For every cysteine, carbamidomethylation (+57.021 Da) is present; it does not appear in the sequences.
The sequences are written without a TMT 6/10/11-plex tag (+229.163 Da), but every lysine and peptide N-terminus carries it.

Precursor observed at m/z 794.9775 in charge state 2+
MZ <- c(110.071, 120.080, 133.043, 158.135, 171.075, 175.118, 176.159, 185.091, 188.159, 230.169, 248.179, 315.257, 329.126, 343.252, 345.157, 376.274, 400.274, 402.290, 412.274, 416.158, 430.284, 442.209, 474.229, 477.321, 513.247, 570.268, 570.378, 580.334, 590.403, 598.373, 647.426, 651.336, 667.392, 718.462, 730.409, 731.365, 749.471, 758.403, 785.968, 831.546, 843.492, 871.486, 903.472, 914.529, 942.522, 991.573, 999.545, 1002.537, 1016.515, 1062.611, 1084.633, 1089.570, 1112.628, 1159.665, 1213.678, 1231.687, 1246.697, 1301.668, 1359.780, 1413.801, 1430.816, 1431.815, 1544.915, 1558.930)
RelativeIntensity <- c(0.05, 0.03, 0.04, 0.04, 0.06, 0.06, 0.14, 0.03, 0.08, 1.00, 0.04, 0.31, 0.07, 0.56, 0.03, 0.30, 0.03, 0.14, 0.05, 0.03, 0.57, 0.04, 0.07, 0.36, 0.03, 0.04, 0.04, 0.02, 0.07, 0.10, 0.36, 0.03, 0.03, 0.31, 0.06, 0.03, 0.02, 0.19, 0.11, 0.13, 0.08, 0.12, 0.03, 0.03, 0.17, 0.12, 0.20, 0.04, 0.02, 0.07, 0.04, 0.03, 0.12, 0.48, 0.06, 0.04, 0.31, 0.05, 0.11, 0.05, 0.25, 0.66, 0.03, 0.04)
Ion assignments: 133.043 -> immonium C(cam) | 185.091 -> int(SP) | 230.169 -> cleaved tag | 315.257 -> a1 | 329.126 -> int(PAC) | 343.252 -> b1 | 345.157 -> int(ACL) | 376.274 -> y1 | 402.290 -> a2 | 412.274 -> b2-H2O | 416.158 -> int(SPAC) | 430.284 -> b2 | 442.209 -> int(PACL) | 477.321 -> y2 | 513.247 -> int(PACLA) | 570.268 -> int(PACLAG) | 570.378 -> a4 | 580.334 -> y9^2+ | 590.403 -> y3 | 598.373 -> b4 | 647.426 -> y4 | 718.462 -> y5 | 730.409 -> a5 | 758.403 -> b5 | 785.968 -> parent-H2O^2+ | 831.546 -> y6 | 843.492 -> a6 | 871.486 -> b6 | 914.529 -> a7 | 942.522 -> b7 | 991.573 -> y7 | 999.545 -> b8 | 1062.611 -> y8 | 1084.633 -> a9 | 1112.628 -> b9 | 1159.665 -> y9 | 1213.678 -> b10 | 1246.697 -> y10
Potential peptides: {"LSPACLAGITK": "99%"}
Chemical formula: C65[13C]8H127N15[15N]2O19S
Monoisotopic mass: 1587.9424 Da
Precursor error: -1.2 ppm
Bonds covered: 10 of 10
Taxon: Nematostella vectensis

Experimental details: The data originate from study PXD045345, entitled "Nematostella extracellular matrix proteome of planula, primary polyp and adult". Sample source (organism): Nematostella vectensis. Sample details: material: decellularized mesoglea (extracellular matrix). The proteins had been digested by trypsin. Run on Q Exactive.